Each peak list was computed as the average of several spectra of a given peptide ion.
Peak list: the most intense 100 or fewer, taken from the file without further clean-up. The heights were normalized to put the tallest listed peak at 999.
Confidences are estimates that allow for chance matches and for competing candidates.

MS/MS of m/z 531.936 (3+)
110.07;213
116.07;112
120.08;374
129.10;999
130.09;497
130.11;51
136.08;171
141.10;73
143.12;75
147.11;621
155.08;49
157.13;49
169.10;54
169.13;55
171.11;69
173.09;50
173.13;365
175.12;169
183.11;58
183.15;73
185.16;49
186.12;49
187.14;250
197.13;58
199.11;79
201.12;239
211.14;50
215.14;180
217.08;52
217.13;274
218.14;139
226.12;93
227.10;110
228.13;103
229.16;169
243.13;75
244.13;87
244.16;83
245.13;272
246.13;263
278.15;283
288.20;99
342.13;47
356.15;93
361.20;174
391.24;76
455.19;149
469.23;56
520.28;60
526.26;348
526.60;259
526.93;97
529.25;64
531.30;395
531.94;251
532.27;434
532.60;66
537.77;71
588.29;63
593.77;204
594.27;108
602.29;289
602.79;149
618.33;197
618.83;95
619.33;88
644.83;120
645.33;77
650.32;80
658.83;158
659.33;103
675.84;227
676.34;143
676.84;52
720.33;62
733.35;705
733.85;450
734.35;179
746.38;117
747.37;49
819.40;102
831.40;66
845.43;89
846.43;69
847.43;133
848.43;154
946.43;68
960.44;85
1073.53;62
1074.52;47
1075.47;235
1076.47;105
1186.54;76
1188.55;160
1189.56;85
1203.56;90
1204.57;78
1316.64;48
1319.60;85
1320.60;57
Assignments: 147.11 = y1 +K, 278.15 = y2 +M, 391.24 = y3 +L, 520.28 = y4 +E, 746.38 = y6 +PE, 618.33 = y10^2, 675.84 = y11^2 +D, 733.35 = y12^2 +D, 244.13 = b2 +KD, 848.43 = b7, 537.77 = b9^2 +PE, 1203.56 = b10 +E, 602.29 = b10^2, 1316.64 = b11 +L, 658.83 = b11^2, 129.10 = y1-18, 130.09 = y1-17, 226.12 = b2-18, 227.10 = b2-17, 342.13 = b3-17, 831.40 = b7-17, 529.25 = b9-17^2, 1186.54 = b10-17, 593.77 = b10-17^2, 650.32 = b11-17^2, 526.26 = parent-17^3, 531.94 = parent^3, 169.13 = VP-28 internal, 197.13 = VP internal, 215.14 = EL-28 internal, 217.13 = LM-28 internal, 243.13 = EL internal, 245.13 = LM internal, 356.15 = PEE internal, 469.23 = PEEL internal, 120.08 = imm(F), 130.11 = y1-18 13C, 526.60 = parent-17^3 13C, 526.93 = parent-17^3 13C2, 532.27 = parent^3 13C, 532.60 = parent^3 13C2, 594.27 = b10-17^2 13C, 602.79 = b10^2 13C, 618.83 = y10^2 13C, 619.33 = y10^2 13C2, 659.33 = b11^2 13C, 676.34 = y11^2 13C, 676.84 = y11^2 13C2, 733.85 = y12^2 13C, 734.35 = y12^2 13C2, 747.37 = y6 13C, 1204.57 = b10 13C
Top candidate: KDDFSRVPEELMK (prob. 0.99)
Elemental formula: C69H112N18O23S; Explained intensity: 64%; Protein's organism: Escherichia coli; Residues whose order the peaks leave open: F4-V7, P8-E9

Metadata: Species sampled: Escherichia coli. Fragmentation = HCD.